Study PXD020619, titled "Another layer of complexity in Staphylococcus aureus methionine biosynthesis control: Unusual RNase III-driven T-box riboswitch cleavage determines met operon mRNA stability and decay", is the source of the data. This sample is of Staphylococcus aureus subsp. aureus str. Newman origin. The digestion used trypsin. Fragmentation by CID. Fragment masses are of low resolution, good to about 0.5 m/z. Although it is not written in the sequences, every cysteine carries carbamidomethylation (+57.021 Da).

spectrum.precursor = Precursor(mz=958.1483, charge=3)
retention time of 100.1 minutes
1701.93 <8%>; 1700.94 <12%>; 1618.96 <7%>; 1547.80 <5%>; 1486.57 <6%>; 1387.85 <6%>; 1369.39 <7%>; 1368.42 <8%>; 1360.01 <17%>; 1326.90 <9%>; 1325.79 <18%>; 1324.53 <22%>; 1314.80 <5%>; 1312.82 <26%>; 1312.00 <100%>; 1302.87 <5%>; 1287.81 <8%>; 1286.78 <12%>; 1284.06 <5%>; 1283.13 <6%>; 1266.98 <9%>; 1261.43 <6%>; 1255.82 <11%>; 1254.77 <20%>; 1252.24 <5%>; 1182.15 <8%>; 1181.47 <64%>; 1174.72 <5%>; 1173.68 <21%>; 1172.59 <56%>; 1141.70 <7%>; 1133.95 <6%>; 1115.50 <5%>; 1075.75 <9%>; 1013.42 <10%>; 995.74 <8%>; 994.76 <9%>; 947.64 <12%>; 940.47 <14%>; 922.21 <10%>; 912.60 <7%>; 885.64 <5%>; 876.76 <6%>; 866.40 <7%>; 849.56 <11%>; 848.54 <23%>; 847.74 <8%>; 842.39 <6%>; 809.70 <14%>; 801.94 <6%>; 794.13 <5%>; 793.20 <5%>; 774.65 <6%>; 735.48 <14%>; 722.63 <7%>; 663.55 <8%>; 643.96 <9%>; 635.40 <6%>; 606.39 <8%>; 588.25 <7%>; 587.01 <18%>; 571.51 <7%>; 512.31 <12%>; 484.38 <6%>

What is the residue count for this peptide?
The peptide is 26 residues long.

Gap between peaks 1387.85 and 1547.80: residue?
The interval measures 159.95 and matches cysteine (C) with carbamidomethylation, residue mass 160.03.

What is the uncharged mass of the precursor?
2871.423 Da, obtained as 3 × (m/z − 1.00728).

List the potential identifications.
HLGGFPISGQFLACTNPQVIEQHDAK[+8.0142]
Confidence: 99%

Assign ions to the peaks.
[(606.39, "y5"), (735.48, "y6"), (848.54, "y7"), (947.64, "y8"), (1075.75, "y9"), (1172.59, "y10"), (587.01, "y10 2+"), (1286.78, "y11"), (643.96, "y11 2+"), (1387.85, "y12"), (1547.80, "y13"), (774.65, "y13 2+"), (1618.96, "y14"), (940.47, "y16 2+"), (1181.47, "y21 2+"), (1283.13, "y23 2+"), (1312.00, "y24 2+"), (1368.42, "y25 2+"), (512.31, "b5"), (722.63, "b7"), (994.76, "b10"), (1141.70, "b11"), (571.51, "b11 2+"), (1325.79, "b13"), (663.55, "b13 2+"), (794.13, "b15 2+"), (1700.94, "b16"), (1013.42, "b19 2+"), (1266.98, "b23 2+"), (1324.53, "b24 2+"), (1360.01, "b25 2+"), (1302.87, "y24-H2O 2+"), (484.38, "a5"), (1254.77, "b12 or y22 2+"), (849.56, "y7 isotope"), (1173.68, "y10 isotope"), (1287.81, "y11 isotope"), (1326.90, "b13 isotope"), (1701.93, "b16 isotope")]

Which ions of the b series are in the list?
b5, b7, b10, b11, b13, b15, b16, b19, b23, b24 and b25.

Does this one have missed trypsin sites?
No.

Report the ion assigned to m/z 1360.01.
The peak at m/z 1360.01 is b25 2+: the first 25 residues (HLGGFPISGQFLACTNPQVIEQHDA), charge 2+.

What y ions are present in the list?
y5, y6, y7, y8, y9, y10, y11, y12, y13, y14, y16, y21, y23, y24 and y25.